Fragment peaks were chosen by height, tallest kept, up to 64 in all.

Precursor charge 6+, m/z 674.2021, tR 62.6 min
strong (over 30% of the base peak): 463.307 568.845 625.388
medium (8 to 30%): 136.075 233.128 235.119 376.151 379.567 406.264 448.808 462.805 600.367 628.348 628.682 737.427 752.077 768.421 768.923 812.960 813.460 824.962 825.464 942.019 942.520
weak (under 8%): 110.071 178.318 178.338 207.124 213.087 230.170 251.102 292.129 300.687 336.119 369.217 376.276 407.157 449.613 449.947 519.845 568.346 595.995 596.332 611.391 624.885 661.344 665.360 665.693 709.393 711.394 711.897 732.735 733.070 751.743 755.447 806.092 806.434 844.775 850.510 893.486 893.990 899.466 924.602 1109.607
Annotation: {"y1 +K[TMT6plex]": 376.28, "y2 +S": 463.31, "y3 +H": 600.37, "y3++": 300.69, "y4 +H": 737.43, "y4++": 369.22, "y5 +L": 850.51, "y7 +MQ": 1109.61, "y10++ +AQI": 711.39, "y11++ +N": 768.42, "y12++ +I": 824.96, "y13++ +H": 893.49, "y13+++": 596.00, "y14++ +P": 942.02, "y14+++": 628.35, "y17+++ +ALE": 732.74, "y18+++ +G": 751.74, "y19+++ +Y": 806.09, "b3++ +[TMT6plex]-K[TMT6plex]HS": 406.26, "b4 +L": 924.60, "b4++": 462.81, "b6++ +PD": 568.85, "b6+++": 379.57, "b7++ +L": 625.39, "b8+++ +P": 449.61, "b9++ +Y": 755.45, "b10++ +D": 812.96, "internal-PH-CO": 207.12, "internal-PD": 213.09, "internal-PH": 235.12, "internal-YGA": 292.13, "internal-DYG": 336.12, "internal-PYD": 376.15, "internal-DYGA": 407.16, "internal-PHINAQ": 661.34, "immonium H": 110.07, "immonium Y": 136.08, "intact tag": 230.17, "b8+++ isotope": 449.95, "y13+++ isotope": 596.33, "y14+++ isotope": 628.68, "y10++ isotope": 711.90, "y17+++ isotope": 733.07, "y11++ isotope": 768.92, "b10++ isotope": 813.46, "y12++ isotope": 825.46, "y13++ isotope": 893.99, "y14++ isotope": 942.52}
Best candidate: [TMT6plex]-K[TMT6plex]HSLPDLPYDYGALEPHINAQIMQLHHSK[TMT6plex]
Match confidence: 99%
Modifications: a TMT 6/10/11-plex tag on the N-terminus, a TMT 6/10/11-plex tag on K1 and a TMT 6/10/11-plex tag on K29
Molecular formula: C175[13C]12H290N45[15N]3O49S
Theoretical neutral mass: 4039.1711 Da
Precursor error: -0.5 ppm
Protein: Superoxide dismutase [Mn], mitochondrial (SOD2, P04179)
Protein positions: 25-53
Protein's organism: Homo sapiens

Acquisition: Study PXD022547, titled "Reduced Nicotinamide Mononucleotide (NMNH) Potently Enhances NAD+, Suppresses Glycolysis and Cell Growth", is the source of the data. Sample origin: Homo sapiens. The sample: material: cultured cells. Protease used: trypsin. Acquisition details: instrument Orbitrap Fusion Lumos, fragmentation HCD.